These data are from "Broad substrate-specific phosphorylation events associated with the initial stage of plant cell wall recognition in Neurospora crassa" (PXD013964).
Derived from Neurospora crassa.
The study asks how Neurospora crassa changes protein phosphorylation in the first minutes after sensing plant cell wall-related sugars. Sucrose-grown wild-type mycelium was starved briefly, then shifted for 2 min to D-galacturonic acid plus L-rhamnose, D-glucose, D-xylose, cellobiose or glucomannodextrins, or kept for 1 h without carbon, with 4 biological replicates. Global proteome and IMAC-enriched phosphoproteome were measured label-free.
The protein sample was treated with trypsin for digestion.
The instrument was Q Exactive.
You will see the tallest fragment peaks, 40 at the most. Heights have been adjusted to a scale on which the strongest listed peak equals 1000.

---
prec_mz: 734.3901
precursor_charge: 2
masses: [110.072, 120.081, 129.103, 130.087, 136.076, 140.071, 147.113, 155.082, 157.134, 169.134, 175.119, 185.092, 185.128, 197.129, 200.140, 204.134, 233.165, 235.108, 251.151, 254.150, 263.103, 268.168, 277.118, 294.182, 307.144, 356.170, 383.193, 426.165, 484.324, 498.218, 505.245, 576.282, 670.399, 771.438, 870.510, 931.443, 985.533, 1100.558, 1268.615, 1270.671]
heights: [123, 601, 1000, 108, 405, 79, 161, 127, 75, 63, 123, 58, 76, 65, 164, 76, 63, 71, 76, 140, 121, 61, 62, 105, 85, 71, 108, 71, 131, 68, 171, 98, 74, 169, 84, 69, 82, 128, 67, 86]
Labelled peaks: 147.113 -> y1 | 185.128 -> b2 | 129.103 -> y1-H2O | 130.087 -> y1-NH3 | 383.193 -> y7-NH3^2 | 254.150 -> b3-H2O | 157.134 -> a2 | 136.076 -> Imm-Y
ID: LASLTAELSGYQSK [60%]